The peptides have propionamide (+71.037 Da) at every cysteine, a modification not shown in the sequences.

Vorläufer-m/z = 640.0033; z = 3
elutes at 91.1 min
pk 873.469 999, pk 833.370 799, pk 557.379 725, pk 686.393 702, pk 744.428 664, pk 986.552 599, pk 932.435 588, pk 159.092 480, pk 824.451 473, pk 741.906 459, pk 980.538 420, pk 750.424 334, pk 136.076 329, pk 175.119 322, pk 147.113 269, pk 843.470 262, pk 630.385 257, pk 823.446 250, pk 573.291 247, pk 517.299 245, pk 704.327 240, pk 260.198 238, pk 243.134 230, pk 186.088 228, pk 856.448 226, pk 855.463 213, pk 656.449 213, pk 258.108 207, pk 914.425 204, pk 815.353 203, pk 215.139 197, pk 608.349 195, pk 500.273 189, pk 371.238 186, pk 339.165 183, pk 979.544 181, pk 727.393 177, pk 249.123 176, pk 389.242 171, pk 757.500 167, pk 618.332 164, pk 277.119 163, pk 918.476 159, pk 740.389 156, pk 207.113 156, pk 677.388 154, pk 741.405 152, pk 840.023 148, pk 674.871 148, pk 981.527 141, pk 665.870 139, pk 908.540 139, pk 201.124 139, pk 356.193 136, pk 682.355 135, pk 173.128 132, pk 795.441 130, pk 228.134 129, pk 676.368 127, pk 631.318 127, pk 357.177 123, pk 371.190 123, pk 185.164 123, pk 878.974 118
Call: DSKLEMEVLENLQELK (99%)
Molecular formula: C82H140N20O30S
Calculated mass: 1916.9765 Da
Error: +6.0 ppm
Intensity explained: 42%
Neutral mass: 1916.988 Da
Assignments:
pk 873.469 999 "y7", pk 833.370 799 "b7", pk 557.379 725 "?", pk 686.393 702 "?", pk 744.428 664 "y6", pk 986.552 599 "y8", pk 932.435 588 "b8", pk 159.092 480 "?", pk 824.451 473 "?", pk 741.906 459 "?", pk 980.538 420 "?", pk 750.424 334 "?", pk 136.076 329 "?", pk 175.119 322 "?", pk 147.113 269 "y1", pk 843.470 262 "?", pk 630.385 257 "y5", pk 823.446 250 "?", pk 573.291 247 "b5", pk 517.299 245 "y4", pk 704.327 240 "b6", pk 260.198 238 "y2", pk 243.134 230 "?", pk 186.088 228 "?", pk 856.448 226 "y7-NH3", pk 855.463 213 "y7-H2O", pk 656.449 213 "?", pk 258.108 207 "?", pk 914.425 204 "b8-H2O", pk 815.353 203 "b7-H2O", pk 215.139 197 "?", pk 608.349 195 "?", pk 500.273 189 "y4-NH3", pk 371.238 186 "?", pk 339.165 183 "LEN-H2O internal", pk 979.544 181 "?", pk 727.393 177 "y6-NH3", pk 249.123 176 "?", pk 389.242 171 "y3", pk 757.500 167 "?", pk 618.332 164 "?", pk 277.119 163 "?", pk 918.476 159 "?", pk 740.389 156 "?", pk 207.113 156 "?", pk 677.388 154 "?", pk 741.405 152 "?", pk 840.023 148 "?", pk 674.871 148 "?", pk 981.527 141 "?", pk 665.870 139 "?", pk 908.540 139 "?", pk 201.124 139 "?", pk 356.193 136 "NLQ internal", pk 682.355 135 "?", pk 173.128 132 "?", pk 795.441 130 "?", pk 228.134 129 "?", pk 676.368 127 "?", pk 631.318 127 "?", pk 357.177 123 "LEN internal", pk 371.190 123 "LQE internal", pk 185.164 123 "?", pk 878.974 118 "?"

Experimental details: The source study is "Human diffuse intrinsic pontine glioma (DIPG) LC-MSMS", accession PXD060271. The sample comes from Homo sapiens. Peptides were generated by digestion with trypsin. Tandem mass spectra were obtained on Q Exactive HF by means of HCD fragmentation.